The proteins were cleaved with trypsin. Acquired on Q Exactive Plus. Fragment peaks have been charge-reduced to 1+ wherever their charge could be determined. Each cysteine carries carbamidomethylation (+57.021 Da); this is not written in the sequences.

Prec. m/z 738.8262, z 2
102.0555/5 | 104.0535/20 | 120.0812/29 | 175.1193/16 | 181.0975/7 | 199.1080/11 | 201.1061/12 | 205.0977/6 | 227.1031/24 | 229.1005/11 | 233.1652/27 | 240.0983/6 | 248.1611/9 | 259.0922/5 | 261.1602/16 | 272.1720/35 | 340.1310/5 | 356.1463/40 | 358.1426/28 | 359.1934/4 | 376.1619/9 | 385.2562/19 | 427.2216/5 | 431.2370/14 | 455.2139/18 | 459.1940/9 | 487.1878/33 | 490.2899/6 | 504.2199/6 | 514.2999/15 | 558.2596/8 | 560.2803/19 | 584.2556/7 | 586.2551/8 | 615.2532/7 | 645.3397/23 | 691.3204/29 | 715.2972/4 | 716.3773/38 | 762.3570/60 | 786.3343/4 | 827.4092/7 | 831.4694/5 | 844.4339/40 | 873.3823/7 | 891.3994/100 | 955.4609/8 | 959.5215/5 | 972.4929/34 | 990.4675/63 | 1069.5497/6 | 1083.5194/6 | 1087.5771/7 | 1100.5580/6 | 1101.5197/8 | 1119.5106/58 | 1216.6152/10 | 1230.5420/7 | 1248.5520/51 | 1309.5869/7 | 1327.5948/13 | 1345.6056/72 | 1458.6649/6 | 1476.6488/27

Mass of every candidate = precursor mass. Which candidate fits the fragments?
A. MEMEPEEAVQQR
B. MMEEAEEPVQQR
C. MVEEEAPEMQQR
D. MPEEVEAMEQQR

Option D, MPEEVEAMEQQR. Matched b and y ions stand at 3 for A, 3 for B, 5 for C and 16 for D.

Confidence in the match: 99%
Peaks accounted for: 102.0555 [Imm-E], 104.0535 [Imm-M], 175.1193 [y_1], 199.1080 [int(PE-CO)], 201.1061 [a_2], 227.1031 [int(PE)], 229.1005 [b_2], 259.0922 [int(EE)], 340.1310 [b_3-H2O], 356.1463 [int(PEE)], 358.1426 [b_3], 431.2370 [y_3], 455.2139 [int(PEEV)], 459.1940 [a_4], 487.1878 [b_4], 558.2596 [a_5], 560.2803 [y_4], 584.2556 [int(PEEVE)], 586.2551 [b_5], 691.3204 [y_5], 715.2972 [b_6], 762.3570 [y_6], 786.3343 [b_7], 873.3823 [y_7-H2O], 891.3994 [y_7], 990.4675 [y_8], 1119.5106 [y_9], 1230.5420 [y_10-H2O], 1248.5520 [y_10], 1327.5948 [y_11-H2O], 1345.6056 [y_11], 1476.6488 [prec]